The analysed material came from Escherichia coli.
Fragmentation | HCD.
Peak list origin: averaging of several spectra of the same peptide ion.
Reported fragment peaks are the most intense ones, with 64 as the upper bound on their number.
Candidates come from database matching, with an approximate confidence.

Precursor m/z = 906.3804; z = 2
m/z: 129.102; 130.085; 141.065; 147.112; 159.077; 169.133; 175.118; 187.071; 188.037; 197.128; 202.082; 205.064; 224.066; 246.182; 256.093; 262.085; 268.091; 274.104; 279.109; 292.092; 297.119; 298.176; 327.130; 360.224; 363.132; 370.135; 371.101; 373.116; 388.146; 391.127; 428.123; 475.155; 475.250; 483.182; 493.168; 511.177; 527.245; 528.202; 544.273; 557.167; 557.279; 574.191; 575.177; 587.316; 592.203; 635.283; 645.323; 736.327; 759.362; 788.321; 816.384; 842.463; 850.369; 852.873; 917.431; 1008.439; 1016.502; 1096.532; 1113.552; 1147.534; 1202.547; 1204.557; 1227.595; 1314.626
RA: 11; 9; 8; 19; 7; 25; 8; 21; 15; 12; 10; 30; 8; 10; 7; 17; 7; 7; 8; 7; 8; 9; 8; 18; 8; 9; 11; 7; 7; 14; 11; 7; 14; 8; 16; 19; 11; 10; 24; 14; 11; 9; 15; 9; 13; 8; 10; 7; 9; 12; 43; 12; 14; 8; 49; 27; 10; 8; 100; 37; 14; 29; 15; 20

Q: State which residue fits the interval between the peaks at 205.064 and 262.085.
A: Subtraction gives 57.021, which matches the residue mass of glycine (G) (57.021).

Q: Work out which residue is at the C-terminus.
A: K, lysine.

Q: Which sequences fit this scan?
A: G(+15.99)MGES(+15.99)NPVTGNTC(+57.02)DNVK
Posterior probability: 99%

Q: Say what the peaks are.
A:
147.112  y1 +K
246.182  y2 +V
360.224  y3 +N
475.250  y4 +D
635.283  y5 +C(+57.02)
736.327  y6 +T
850.369  y7 +N
1008.439  y9 +TG
1204.557  y11 +PV
205.064  b2 +G(+15.99)M
262.085  b3 +G
391.127  b4 +E
129.102  y1-H2O
130.085  y1-NH3
373.116  b4-H2O
363.132  a4
298.176  int. PVT

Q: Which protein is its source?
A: Outer membrane protein A (ompA, P0A910), residues 299 to 315.

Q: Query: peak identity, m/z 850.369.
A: The peak at m/z 850.369 is assigned to y7, which represents the last 7 residues (NTCDNVK), charge 1+.

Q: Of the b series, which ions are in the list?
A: b2, b3 and b4.